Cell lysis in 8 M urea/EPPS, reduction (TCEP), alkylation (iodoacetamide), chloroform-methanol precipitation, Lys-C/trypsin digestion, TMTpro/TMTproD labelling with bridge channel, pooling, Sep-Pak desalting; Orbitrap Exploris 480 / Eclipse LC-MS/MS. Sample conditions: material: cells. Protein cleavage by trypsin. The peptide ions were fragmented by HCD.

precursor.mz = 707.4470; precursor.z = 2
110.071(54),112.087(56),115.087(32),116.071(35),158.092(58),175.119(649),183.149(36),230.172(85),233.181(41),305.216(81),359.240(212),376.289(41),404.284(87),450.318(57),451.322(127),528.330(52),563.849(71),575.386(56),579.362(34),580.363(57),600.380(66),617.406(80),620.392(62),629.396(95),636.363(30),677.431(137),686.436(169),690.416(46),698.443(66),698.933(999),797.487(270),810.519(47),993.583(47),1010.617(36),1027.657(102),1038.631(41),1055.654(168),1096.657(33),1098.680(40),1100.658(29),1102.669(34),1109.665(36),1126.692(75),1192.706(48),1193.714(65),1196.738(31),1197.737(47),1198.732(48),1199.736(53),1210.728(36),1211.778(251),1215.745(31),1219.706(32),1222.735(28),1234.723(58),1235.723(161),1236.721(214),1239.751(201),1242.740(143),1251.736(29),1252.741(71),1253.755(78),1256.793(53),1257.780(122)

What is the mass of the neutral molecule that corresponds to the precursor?
Subtract 1.00728 from the m/z and multiply the result by 2: 1412.879 Da.

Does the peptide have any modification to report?
Yes, this peptide carries a TMTpro tag on the N-terminus.

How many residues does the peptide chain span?
Length: 10 residues.

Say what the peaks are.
[(175.119, "y1"), (359.240, "y3"), (797.487, "y7"), (1010.617, "y9"), (404.284, "b1"), (617.406, "b3"), (1055.654, "b7"), (528.330, "b7 2+"), (1126.692, "b8"), (563.849, "b8 2+"), (620.392, "b9 2+"), (158.092, "y1-NH3"), (993.583, "y9-NH3"), (600.380, "b3-NH3"), (810.519, "b5-NH3"), (1038.631, "b7-NH3"), (1109.665, "b8-NH3"), (376.289, "a1"), (1027.657, "a7"), (698.443, "precursor-H2O 2+"), (698.933, "precursor-NH3 2+"), (112.087, "immonium R-NH3"), (305.216, "intact tag")]

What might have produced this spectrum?
* (tmtpro)-VGRPIVEALR (confident, 98%)

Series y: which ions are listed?
y1, y3, y7 and y9.

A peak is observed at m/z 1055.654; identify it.
The ion b7 gives the peak at m/z 1055.654; it corresponds to the first 7 residues (VGRPIVE), charge 1+.

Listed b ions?
b1, b3, b7, b8 and b9.

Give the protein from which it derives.
Gem-associated protein 4 (GEMIN4, P57678), residues 42 to 51.